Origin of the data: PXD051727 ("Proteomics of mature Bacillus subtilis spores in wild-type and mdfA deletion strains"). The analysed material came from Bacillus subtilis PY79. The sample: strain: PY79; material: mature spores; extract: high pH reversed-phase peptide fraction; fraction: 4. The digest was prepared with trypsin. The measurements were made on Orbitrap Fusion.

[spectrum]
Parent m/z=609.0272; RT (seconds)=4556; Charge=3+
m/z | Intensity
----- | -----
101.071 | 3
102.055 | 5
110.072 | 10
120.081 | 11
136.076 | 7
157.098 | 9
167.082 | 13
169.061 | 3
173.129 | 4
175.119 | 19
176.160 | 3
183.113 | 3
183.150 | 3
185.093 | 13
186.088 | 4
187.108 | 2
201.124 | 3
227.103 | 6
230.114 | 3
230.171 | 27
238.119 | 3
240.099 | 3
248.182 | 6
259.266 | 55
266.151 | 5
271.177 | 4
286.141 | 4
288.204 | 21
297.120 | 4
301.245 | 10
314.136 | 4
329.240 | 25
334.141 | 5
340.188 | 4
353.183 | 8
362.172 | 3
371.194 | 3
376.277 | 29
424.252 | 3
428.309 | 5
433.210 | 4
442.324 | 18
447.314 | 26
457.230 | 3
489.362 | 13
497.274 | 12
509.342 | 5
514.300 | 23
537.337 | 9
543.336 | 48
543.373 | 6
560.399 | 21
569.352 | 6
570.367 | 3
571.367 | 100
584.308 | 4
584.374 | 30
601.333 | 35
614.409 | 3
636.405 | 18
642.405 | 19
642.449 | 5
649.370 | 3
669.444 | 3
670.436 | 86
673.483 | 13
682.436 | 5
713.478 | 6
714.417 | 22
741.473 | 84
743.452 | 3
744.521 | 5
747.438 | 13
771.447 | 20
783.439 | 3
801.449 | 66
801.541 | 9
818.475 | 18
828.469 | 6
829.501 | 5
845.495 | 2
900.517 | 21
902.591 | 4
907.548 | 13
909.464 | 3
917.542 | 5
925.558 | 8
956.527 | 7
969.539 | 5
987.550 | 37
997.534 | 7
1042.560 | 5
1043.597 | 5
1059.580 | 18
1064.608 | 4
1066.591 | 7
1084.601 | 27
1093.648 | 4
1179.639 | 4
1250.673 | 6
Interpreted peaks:
y1	175.119
y2	288.204
y4	514.300
y5	601.333
y6	714.417
y7	801.449
y8	900.517
y9	987.550
y10	1084.601
b1	329.240
b2	442.324
b3	571.367
b4	670.436
b5	741.473
b7	925.558
y2-NH3	271.177
y4-NH3	497.274
y5-NH3	584.308
y7-H2O	783.439
y9-H2O	969.539
y10-H2O	1066.591
b7-H2O	907.548
b9-H2O	1093.648
a1	301.245
a3	543.373
a5	713.478
int PS-CO	157.098
int PS-H2O	167.082
int SL-CO	173.129
int SL-H2O	183.113
int PS	185.093
int SV	187.108
int SL	201.124
int PE	227.103
int SPE	314.136
int PEL	340.188
int PSVS	371.194
imm(E)	102.055
intact tag	230.171
Interpretation: [+229.1629]-VIEVAPSVSLSPELR
Reliability: confident, 99%
Calculated monoisotopic mass: 1824.0560 Da; Error: +2.1 ppm; Share of listed intensity explained: 58%; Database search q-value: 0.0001; Taxon: Bacillus subtilis; Measured neutral mass: 1824.060 Da